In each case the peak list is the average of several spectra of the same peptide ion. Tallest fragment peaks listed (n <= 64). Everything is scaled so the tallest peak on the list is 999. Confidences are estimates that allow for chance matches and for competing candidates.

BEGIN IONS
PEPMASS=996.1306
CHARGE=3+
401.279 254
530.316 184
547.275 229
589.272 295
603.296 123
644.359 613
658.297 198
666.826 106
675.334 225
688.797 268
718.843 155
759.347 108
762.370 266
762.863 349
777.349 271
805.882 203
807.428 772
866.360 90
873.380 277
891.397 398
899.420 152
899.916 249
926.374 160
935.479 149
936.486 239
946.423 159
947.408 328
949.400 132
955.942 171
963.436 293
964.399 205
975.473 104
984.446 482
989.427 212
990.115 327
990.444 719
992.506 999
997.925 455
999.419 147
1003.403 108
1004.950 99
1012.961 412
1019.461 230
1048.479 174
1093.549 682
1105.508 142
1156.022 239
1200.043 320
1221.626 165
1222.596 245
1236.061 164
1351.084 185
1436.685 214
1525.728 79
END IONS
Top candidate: TLSTDASTNAGGNWSSSQQTGQYNELLR (0.99)
Elemental formula: C123H192N38O49; Intensity explained: 72%; Order not shown by the fragments: T1-A6, N13-W14, L26-R28
Fragment ions:
401.279 y3
530.316 y4
644.359 y5
807.428 y6
935.479 y7
992.506 y8
1093.549 y9
547.275 y9^2+
1221.626 y10
675.334 y11^2+
1436.685 y12
718.843 y12^2+
762.370 y13^2+
805.882 y14^2+
955.942 y16^2+
984.446 y17^2+
1012.961 y18^2+
1048.479 y19^2+
1105.508 y20^2+
1156.022 y21^2+
589.272 b6
777.349 b8
891.397 b9
1019.461 b11
975.473 y8-17
666.826 y11-17^2+
947.408 y16-17^2+
658.297 b7-18
759.347 b8-18
873.380 b9-18
990.115 precursor-18^3+
990.444 precursor-17^3+
762.863 y13^2+ 13C

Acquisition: The sample material stems from Zea mays. Method used for fragmentation: CID.